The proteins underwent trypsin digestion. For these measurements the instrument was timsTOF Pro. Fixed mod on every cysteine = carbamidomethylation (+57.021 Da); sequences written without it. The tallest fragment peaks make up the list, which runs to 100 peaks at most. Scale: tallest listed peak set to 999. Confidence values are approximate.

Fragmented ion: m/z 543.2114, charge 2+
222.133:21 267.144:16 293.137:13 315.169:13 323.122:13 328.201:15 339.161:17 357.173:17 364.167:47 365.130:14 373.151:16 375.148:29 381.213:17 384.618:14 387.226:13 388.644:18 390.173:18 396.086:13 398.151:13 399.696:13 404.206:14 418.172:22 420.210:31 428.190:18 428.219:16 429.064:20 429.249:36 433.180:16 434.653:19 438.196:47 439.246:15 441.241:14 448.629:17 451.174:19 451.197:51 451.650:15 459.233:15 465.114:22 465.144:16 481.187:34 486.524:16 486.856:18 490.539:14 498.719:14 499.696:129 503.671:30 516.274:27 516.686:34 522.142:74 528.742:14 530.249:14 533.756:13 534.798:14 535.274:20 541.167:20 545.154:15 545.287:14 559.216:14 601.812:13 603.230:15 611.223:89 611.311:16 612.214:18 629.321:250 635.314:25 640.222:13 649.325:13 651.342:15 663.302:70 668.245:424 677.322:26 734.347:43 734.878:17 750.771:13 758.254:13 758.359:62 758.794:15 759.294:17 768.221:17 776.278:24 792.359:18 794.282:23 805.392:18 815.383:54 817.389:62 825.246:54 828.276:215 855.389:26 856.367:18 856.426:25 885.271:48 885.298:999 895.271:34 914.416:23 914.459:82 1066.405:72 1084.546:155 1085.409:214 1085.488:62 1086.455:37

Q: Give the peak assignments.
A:
364.167: y3
451.197: y4
611.223: y5
668.245: y6
828.276: y7
885.298: y8
499.696: y9^2
418.172: b4
433.180: y4-18
1085.409: p

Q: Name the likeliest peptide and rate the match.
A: {"SLGCGCSCGK": "99%"}

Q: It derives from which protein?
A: Glyceraldehyde-3-phosphate dehydrogenase (Amuc_1417, B2UKW7), residues 332 to 341.

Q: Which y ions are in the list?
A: y3, y4, y5, y6, y7, y8 and y9.

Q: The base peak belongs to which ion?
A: The peak at m/z 885.298 is y8: the last 8 residues (GCGCSCGK), charge 1+.

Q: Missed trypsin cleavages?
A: No, none.